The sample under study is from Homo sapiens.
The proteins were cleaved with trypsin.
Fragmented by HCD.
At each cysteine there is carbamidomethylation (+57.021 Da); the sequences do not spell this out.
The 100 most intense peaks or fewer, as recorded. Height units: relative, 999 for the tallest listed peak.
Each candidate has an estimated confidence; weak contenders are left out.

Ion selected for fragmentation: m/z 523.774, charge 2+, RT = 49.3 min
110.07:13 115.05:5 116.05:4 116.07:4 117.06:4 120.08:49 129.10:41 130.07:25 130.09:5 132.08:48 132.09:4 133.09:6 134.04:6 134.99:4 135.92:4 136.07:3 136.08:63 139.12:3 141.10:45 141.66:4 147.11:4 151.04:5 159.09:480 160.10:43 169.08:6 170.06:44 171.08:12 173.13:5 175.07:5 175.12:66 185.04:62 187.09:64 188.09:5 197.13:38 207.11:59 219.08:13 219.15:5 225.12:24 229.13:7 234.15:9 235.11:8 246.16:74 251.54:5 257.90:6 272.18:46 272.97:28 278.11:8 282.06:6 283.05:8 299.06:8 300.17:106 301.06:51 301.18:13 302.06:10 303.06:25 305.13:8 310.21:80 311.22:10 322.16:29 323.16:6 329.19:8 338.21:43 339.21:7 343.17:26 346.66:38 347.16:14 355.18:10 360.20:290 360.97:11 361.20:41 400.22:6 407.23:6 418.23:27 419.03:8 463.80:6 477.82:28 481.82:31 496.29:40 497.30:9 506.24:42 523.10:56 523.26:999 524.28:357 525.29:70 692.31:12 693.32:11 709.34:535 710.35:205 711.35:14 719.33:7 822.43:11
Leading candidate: [Gln->pyro-Glu]-QLIWYNAR
Confidence in the match: 0.98
Mods: cyclisation to pyroglutamate on the N-terminus
Theoretical neutral mass: 1045.5345 Da
Protein match: RING finger and SPRY domain-containing protein 1 (RSPRY1, Q96DX4)
Location: 406-413
Protein's organism: Homo sapiens
Order taken from the database: Q1-L2, W4-Y5
Ions assigned:
  709.34 y5
  159.09 imm(W)
  360.20 y3
  710.35 y5 13C
  300.17 IW internal
  310.21 a3
  246.16 y2
  175.12 y1
  136.08 imm(Y)
  207.11 b2-H2O
  272.18 IW-CO internal
  160.10 imm(W) 13C
  338.21 b3
  506.24 y4-NH3
  361.20 y3 13C
  197.13 a2
  346.66 y5-NH3²⁺
  343.17 y3-NH3
  225.12 b2
  711.35 y5 13C2
  347.16 y5-NH3²⁺ 13C
  301.18 IW internal 13C
  692.31 y5-NH3
  822.43 y6
  311.22 a3 13C
  355.18 y5²⁺
  278.11 YN internal
  229.13 y2-NH3
  339.21 b3 13C